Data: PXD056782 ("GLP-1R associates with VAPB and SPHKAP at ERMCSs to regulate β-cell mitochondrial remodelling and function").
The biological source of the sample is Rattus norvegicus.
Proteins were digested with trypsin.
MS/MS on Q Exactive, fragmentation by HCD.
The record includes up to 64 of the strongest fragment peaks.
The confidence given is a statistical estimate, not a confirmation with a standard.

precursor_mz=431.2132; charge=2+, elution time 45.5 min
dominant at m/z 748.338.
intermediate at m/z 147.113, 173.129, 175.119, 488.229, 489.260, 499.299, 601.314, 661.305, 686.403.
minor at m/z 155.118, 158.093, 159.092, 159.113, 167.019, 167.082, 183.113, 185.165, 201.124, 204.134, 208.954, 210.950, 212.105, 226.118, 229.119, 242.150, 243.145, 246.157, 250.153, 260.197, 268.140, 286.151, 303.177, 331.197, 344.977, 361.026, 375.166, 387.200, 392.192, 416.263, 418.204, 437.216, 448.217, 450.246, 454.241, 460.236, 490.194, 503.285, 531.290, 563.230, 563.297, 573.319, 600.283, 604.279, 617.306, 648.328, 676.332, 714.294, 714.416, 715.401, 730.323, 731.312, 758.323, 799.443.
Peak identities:
y1: 175.119
y2: 303.177
y3: 489.260
y4: 604.279
y5: 661.305
y6: 748.338
b2: 201.124
y1-NH3: 158.093
y2-NH3: 286.151
y6-H2O: 730.323
y6-NH3: 731.312
b2-H2O: 183.113
a2: 173.129
imm W: 159.092
First choice: ISGDWQR (confidence 0.99)
Theoretical neutral mass: 860.4141 Da
Share of listed intensity explained: 51%
Organism: Rattus norvegicus
Neutral mass: 860.412 Da
Residues the ladder does not order: none